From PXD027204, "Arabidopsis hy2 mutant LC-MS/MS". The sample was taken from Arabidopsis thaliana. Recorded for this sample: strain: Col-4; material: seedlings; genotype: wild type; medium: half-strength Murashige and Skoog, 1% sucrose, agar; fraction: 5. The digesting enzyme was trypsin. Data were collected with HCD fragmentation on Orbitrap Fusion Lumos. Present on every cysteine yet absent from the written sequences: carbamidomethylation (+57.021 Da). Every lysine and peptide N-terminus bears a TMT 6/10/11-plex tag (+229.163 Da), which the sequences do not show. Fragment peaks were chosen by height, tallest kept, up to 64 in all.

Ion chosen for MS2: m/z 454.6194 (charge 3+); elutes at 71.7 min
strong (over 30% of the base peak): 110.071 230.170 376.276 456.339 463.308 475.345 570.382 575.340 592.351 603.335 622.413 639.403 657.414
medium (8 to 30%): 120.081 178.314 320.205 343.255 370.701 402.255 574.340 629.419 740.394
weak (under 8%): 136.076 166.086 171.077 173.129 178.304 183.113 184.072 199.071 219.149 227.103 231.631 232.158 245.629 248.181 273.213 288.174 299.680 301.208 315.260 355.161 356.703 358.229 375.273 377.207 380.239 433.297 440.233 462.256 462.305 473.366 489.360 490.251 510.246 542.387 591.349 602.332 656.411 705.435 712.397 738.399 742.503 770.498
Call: LLNSIESK
Assignment confidence: 99%
Modifications: only the fixed ones
Formula: C55[13C]8H110N12[15N]2O18
Theoretical neutral mass: 1360.8332 Da
Precursor mass error: +2.4 ppm
Matched intensity: 52%
Bonds covered: 7 of 7
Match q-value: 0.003
Stretches of unproven order: none
Fragment ions: 230.170 is cleaved tag, 232.158 is y2++, 315.260 is a1, 343.255 is b1, 376.276 is y1, 456.339 is b2, 463.308 is y2, 542.387 is a3, 570.382 is b3, 574.340 is y3-H2O, 592.351 is y3, 629.419 is a4, 639.403 is b4-H2O, 657.414 is b4, 705.435 is y4, 742.503 is a5, 770.498 is b5